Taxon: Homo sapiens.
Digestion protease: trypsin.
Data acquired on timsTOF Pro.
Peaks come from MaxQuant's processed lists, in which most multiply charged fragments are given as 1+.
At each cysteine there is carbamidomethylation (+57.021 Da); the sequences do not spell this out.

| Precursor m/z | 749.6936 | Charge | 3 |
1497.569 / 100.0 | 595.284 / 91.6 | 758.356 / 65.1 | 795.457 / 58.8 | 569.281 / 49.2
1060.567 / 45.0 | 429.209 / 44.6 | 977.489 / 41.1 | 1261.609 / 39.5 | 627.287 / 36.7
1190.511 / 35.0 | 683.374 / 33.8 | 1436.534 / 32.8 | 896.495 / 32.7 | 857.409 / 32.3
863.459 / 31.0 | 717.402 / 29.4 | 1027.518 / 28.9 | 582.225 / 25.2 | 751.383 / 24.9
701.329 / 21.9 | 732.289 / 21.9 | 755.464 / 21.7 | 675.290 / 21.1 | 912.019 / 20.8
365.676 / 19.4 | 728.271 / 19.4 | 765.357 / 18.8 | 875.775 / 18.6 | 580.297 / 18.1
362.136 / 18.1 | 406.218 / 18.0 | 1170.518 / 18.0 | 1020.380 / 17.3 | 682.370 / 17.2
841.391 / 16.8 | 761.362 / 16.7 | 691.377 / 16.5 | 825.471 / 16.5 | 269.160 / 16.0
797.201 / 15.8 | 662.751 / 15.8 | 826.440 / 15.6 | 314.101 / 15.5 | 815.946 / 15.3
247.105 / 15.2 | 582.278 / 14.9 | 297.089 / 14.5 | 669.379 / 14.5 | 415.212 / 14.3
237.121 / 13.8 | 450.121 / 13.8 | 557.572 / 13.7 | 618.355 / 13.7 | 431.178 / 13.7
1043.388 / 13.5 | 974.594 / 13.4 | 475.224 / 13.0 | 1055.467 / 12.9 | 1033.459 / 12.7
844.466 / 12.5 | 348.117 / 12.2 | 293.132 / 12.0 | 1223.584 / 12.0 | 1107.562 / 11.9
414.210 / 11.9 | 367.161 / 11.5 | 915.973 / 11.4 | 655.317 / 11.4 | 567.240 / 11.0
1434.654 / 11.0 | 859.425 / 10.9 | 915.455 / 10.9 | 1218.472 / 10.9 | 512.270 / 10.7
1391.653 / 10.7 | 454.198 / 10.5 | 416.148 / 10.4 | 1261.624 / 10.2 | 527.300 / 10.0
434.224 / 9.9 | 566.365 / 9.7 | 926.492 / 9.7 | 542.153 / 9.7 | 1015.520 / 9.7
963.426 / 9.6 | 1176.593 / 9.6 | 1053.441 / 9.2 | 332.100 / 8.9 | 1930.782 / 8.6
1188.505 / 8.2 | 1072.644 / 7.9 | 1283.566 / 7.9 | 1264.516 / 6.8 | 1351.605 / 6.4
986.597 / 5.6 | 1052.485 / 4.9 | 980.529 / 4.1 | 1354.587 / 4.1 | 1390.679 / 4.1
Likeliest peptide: HTLDQYVESDYTLLYLHH
Estimated confidence: 0.99
Lower-ranked matches: none
PTMs: none
Molecular formula: C103H147N25O32
Theoretical neutral mass: 2246.0644 Da
Matched intensity: 27%
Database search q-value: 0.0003
From protein: Rho GTPase-activating protein 1 (ARHGAP1, Q07960)
Protein's organism: Homo sapiens
Neutral mass: 2246.059 Da
Residues the ladder does not order: H1-Q5, S9-D10
Peak labels: y2 at 293.13 | y3 at 406.22 | YLH internal at 414.21 | b7²⁺ at 429.21 | VESD internal at 431.18 | LYLH internal at 527.30 | y4 at 569.28 | b5 at 595.28 | y5 at 682.37 | b6 at 758.36 | y6 at 795.46 | b7 at 857.41 | y7 at 896.50 | b9-H2O at 1055.47 | b10-H2O at 1170.52 | b10 at 1188.51 | y10 at 1261.62 | b11 at 1351.61 | y11 at 1390.68